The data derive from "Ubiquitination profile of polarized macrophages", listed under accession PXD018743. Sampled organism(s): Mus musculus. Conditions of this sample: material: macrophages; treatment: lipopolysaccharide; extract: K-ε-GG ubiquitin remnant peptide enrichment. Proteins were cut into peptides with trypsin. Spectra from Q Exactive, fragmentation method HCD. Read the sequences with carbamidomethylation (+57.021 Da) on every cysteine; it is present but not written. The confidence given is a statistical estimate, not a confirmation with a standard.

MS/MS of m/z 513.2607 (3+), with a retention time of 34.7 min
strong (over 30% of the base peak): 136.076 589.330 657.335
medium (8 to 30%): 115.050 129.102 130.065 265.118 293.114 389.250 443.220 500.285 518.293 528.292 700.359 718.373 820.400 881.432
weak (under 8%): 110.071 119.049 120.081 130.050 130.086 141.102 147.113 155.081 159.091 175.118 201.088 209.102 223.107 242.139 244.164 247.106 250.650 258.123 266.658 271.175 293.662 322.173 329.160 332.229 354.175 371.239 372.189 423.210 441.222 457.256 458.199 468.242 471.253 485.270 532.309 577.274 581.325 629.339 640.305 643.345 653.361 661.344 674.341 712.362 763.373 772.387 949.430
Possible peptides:
  KAAWAEYEAEK[GG]K (99%)
Chemical formula: C69H104N18O22 | Precursor error: +2.0 ppm | Matched intensity: 72% | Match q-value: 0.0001 | Protein: Transcriptional regulator ATRX (Atrx, Q61687) | Species: Mus musculus | Observed mass: 1536.760 Da | Order not shown by the fragments: K1-A3
Identified fragments: {"136.076": "Y immonium", "589.330": "y(4)", "657.335": "b(6)", "389.250": "y(2)", "528.292": "b(5)", "129.102": "y(1)-H2O", "718.373": "y(5)", "820.400": "b(7)", "518.293": "y(3)", "881.432": "y(6)", "500.285": "y(3)-H2O", "700.359": "y(5)-H2O", "293.114": "internal EY", "265.118": "internal EY-CO", "201.088": "internal AE", "147.113": "y(1)", "457.256": "b(4)", "159.091": "W immonium", "629.339": "a(6)", "329.160": "internal AAW", "441.222": "y(6)++", "130.086": "y(1)-NH3", "258.123": "internal AW", "371.239": "y(2)-H2O", "271.175": "b(3)", "372.189": "internal EK[GG]", "640.305": "b(6)-NH3", "354.175": "internal EK[GG]-H2O"}